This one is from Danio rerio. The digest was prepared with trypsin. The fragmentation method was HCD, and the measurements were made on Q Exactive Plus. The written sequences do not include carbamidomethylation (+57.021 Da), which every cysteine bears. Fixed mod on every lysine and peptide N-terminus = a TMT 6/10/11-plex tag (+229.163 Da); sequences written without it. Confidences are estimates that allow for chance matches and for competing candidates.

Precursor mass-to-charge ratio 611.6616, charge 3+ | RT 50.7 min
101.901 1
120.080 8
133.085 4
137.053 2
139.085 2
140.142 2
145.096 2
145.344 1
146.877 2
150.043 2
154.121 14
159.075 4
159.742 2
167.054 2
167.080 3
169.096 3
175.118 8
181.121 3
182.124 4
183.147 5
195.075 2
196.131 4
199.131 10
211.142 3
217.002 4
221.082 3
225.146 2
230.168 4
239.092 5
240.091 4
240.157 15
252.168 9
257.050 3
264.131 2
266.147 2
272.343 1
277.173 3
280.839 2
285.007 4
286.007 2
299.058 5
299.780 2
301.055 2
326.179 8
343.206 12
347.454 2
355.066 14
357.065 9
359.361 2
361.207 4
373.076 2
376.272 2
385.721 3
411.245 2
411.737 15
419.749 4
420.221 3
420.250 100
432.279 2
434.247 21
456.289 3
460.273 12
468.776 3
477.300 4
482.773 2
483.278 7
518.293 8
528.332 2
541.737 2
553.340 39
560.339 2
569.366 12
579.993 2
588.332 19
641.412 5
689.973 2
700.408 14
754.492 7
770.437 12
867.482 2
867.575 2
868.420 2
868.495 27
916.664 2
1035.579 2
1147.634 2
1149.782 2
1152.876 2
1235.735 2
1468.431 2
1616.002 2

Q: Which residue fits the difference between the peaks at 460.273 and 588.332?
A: Between the peaks lies a gap of 128.059, matching glutamine (Q), for which the residue mass is 128.059.

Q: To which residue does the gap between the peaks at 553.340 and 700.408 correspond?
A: Gap: 147.068 | Match: phenylalanine (F) | Residue mass: 147.068

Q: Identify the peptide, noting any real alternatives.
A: MVQLS(+79.97)PPAFPLPAR
Conf.: confident, 99%

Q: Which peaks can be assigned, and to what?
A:
120.080: Imm-F
175.118: y(1)
230.168: cleaved tag
266.147: int. PPA
277.173: y(5)++
326.179: y(3)-NH3
343.206: y(3)
361.207: b(1)
432.279: a(2)
456.289: y(4)
460.273: b(2)
483.278: y(9)++
553.340: y(5)
560.339: a(3)
588.332: b(3)
700.408: y(6)
770.437: b(5)-H3PO4
867.482: b(6)-H3PO4
868.420: b(5)
868.495: y(8)
1035.579: b(8)-H3PO4

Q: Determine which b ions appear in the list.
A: b1, b2, b3 and b5.

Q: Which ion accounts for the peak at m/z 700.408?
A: m/z: 700.408 | Ion: y(6) | Description: the last 6 residues (FPLPAR), charge 1+

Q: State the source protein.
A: T-cell acute lymphocytic leukemia protein 1 homolog (tal1, O93507), residues 119 to 132.

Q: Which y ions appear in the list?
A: y1, y3, y4, y5, y6, y8 and y9.